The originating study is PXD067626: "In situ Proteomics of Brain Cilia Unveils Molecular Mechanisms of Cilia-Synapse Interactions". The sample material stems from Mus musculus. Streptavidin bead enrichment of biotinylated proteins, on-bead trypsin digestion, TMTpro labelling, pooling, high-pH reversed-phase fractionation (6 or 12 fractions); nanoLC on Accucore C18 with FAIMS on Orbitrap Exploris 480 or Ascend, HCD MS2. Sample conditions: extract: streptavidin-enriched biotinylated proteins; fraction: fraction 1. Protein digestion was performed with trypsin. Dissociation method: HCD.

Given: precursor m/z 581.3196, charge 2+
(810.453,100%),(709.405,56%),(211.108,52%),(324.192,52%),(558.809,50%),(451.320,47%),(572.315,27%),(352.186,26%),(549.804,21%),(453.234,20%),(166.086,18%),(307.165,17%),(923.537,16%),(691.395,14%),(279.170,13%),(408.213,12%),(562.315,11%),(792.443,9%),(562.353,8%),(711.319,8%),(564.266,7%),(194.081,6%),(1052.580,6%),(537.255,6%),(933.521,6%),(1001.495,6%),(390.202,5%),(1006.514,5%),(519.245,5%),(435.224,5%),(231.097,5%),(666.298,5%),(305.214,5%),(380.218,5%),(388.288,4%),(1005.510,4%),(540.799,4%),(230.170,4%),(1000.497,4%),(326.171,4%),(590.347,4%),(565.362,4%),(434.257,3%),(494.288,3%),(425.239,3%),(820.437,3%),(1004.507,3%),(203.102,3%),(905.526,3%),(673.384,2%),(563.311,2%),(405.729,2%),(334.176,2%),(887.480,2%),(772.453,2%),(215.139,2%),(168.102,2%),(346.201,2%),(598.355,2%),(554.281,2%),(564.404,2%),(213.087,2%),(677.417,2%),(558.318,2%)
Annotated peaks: 451.320 (y1 +K(tmtpro)); 709.405 (y3 +EE); 324.192 (b3 +(ac)-PIA); 453.234 (b4 +E); 711.319 (b6 +EE); 562.353 (y2-18); 691.395 (y3-18); 820.437 (y4-18); 435.224 (b4-18); 564.266 (b5-18); 425.239 (a4); 572.315 (precursor-18^2); 305.214 (cleaved tag)
Potential peptides:
* (ac)-PIAEEEK(tmtpro) [very low]
* (ac)-PLAEEEK(tmtpro) [very low]
The I/L forms fit the peaks equally well.
Neutral mass: 1160.625 Da